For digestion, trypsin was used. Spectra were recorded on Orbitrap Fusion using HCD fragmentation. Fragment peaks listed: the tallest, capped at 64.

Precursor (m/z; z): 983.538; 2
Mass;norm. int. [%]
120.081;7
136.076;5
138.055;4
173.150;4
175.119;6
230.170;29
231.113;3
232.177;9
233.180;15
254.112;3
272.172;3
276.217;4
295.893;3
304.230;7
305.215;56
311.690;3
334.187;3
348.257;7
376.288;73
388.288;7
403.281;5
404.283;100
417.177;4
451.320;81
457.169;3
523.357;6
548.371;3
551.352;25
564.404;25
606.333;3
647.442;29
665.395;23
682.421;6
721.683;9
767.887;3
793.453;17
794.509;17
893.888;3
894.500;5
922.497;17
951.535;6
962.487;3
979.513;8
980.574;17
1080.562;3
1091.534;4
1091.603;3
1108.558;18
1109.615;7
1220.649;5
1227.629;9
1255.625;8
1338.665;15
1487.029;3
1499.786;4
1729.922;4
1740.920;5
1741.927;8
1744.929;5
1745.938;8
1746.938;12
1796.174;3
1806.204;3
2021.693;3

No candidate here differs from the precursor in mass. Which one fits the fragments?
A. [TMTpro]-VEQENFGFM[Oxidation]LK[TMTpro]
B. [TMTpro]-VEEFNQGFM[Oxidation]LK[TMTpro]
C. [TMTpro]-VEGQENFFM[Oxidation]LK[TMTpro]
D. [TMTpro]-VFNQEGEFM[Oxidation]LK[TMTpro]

(D)
Matching b and y ions: 5 for A, 5 for B, 5 for C and 10 for D.

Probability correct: 99%
Assignments:
* 120.08 = immonium F
* 305.22 = tag ion
* 376.29 = a1
* 404.28 = b1
* 451.32 = y1
* 523.36 = a2
* 551.35 = b2
* 564.40 = y2
* 647.44 = y3-CH4SO
* 665.40 = b3
* 793.45 = b4
* 794.51 = y4-CH4SO
* 894.50 = a5
* 922.50 = b5
* 951.54 = precursor-CH4SO++
* 962.49 = b6-NH3
* 979.51 = b6
* 980.57 = y6-CH4SO
* 1080.56 = a7
* 1091.53 = b7-NH3
* 1108.56 = b7
* 1109.62 = y7-CH4SO
* 1227.63 = a8
* 1255.63 = b8
* 1338.67 = b9-CH4SO